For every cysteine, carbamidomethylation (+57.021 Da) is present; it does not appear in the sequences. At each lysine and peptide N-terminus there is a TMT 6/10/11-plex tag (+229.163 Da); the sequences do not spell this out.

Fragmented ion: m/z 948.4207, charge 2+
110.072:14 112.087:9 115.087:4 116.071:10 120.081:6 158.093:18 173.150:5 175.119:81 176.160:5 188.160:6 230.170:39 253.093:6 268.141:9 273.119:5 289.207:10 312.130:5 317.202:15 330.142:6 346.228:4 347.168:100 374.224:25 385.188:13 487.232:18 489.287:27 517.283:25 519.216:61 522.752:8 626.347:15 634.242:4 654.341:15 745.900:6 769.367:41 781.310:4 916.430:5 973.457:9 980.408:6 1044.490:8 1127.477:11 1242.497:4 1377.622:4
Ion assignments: y1 = 175.12, y3 = 347.17, y5 = 519.22, y6 = 634.24, y7 = 781.31, y10 = 980.41, y11 = 1127.48, y12 = 1242.50, b1 = 317.20, b2 = 374.22, b3 = 517.28, b4 = 654.34, b5 = 769.37, b6 = 916.43, b7 = 973.46, b8 = 1044.49, b8^2+ = 522.75, b11 = 1377.62, y1-NH3 = 158.09, y2-NH3 = 273.12, y3-NH3 = 330.14, a1 = 289.21, a2 = 346.23, a3 = 489.29, a4 = 626.35, HD internal = 253.09, H immonium = 110.07, R-NH3 immonium = 112.09, F immonium = 120.08, whole tag = 230.17
What it could be: {"SGE[Methyl]HDFGAAFDGDGDR": "good"}
Modified residues: methylation on E3
Error: -0.9 ppm
Intensity explained: 88%
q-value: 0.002
From protein: Phosphoglucomutase-1 (Pgm1, Q9D0F9)
Position in protein: 278-293
Observed mass: 1894.827 Da
Order not shown by the fragments: G12-D13, G14-D15

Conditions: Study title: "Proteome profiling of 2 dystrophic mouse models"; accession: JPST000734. The origin of the sample is Mus musculus. The protease here was trypsin. MS instrument: Q Exactive | fragmentation: HCD.